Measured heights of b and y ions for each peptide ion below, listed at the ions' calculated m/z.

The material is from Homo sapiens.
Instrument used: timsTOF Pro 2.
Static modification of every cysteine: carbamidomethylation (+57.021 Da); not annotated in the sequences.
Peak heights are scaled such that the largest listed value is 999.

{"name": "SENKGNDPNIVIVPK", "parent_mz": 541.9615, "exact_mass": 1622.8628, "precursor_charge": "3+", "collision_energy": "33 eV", "productMz": [244.166,343.234,456.318,459.220,516.241,555.386,630.284,668.471,745.311,782.513,842.364,879.566,956.407,1069.491], "height": [810,367,328,723,171,618,479,293,999,300,318,461,492,196], "annotation": ["y(2)","y(3)","y(4)","b(4)","b(5)","y(5)","b(6)","y(6)","b(7)","y(7)","b(8)","y(8)","b(9)","b(10)"]}

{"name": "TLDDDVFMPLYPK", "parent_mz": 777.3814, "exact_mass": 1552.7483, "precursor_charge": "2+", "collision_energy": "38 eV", "productMz": [244.166,330.166,407.229,445.193,520.313,560.220,617.366,659.288,748.406,806.357,895.475,937.397,994.543,1034.450,1109.570,1224.597,1339.624], "height": [466,538,928,842,552,576,999,395,438,490,576,590,514,214,352,666,266], "annotation": ["y(2)","b(3)","y(3)","b(4)","y(4)","b(5)","y(5)","b(6)","y(6)","b(7)","y(7)","b(8)","y(8)","b(9)","y(9)","y(10)","y(11)"]}

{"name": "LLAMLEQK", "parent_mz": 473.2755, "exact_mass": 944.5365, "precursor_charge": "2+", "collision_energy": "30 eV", "productMz": [227.175,275.171,298.213,404.214,429.253,517.298,648.339,719.376,832.460], "height": [360,999,509,159,380,242,225,823,280], "annotation": ["b(2)","y(2)","b(3)","y(3)","b(4)","y(4)","y(5)","y(6)","y(7)"]}

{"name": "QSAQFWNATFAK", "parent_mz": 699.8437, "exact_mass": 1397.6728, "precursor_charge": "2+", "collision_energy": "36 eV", "productMz": [287.135,365.218,415.194,466.266,537.303,562.262,651.346,748.341,837.425,984.494,1112.552,1183.589,1270.621], "height": [533,999,466,573,637,379,768,365,811,379,593,174,164], "annotation": ["b(3)","y(3)","b(4)","y(4)","y(5)","b(5)","y(6)","b(6)","y(7)","y(8)","y(9)","y(10)","y(11)"]}

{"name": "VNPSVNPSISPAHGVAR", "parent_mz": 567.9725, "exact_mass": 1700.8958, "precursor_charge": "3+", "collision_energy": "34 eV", "productMz": [246.156,270.156,354.201,397.717,398.203,402.246,454.259,497.272,497.775,539.305,546.301,603.323,610.342,652.857,696.373,707.395,744.900,764.399,794.427,907.511,908.484,994.543,995.516,1091.596,1092.568,1205.639,1304.707], "height": [367,765,707,580,355,459,553,188,477,234,929,589,361,428,380,753,386,580,999,270,310,422,200,395,492,264,179], "annotation": ["y(2)","y(5)++","y(7)++","y(8)++","b(4)","y(4)","y(9)++","b(5)","y(10)++","y(5)","y(11)++","y(12)++","y(6)","y(13)++","y(14)++","y(7)","y(15)++","b(16)++","y(8)","y(9)","b(9)","y(10)","b(10)","y(11)","b(11)","y(12)","y(13)"]}

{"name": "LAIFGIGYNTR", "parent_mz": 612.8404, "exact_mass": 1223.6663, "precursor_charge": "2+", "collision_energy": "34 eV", "productMz": [298.213,502.302,553.273,610.294,723.378,780.400,927.468,1040.552,1111.589], "height": [334,134,298,590,337,963,999,268,179], "annotation": ["b(3)","b(5)","y(4)","y(5)","y(6)","y(7)","y(8)","y(9)","y(10)"]}

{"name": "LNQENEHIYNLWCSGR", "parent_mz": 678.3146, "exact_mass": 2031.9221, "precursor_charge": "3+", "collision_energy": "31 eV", "productMz": [228.134,356.193,433.194,479.203,571.267,599.278,628.289,665.282,717.833,774.854,778.366,839.376,865.380,892.409,903.405,960.426,978.464,1055.473,1168.557], "height": [190,728,560,646,667,366,607,422,831,641,999,844,542,422,646,370,396,641,469], "annotation": ["b(2)","b(3)","b(7)++","y(4)","b(9)++","b(5)","b(10)++","y(5)","y(11)++","y(12)++","y(6)","y(13)++","b(7)","y(7)","y(14)++","y(15)++","b(8)","y(8)","y(9)"]}

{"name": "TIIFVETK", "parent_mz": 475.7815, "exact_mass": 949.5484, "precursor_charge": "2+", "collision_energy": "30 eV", "productMz": [248.160,377.203,476.271,623.340,736.424,849.508], "height": [296,388,386,278,999,229], "annotation": ["y(2)","y(3)","y(4)","y(5)","y(6)","y(7)"]}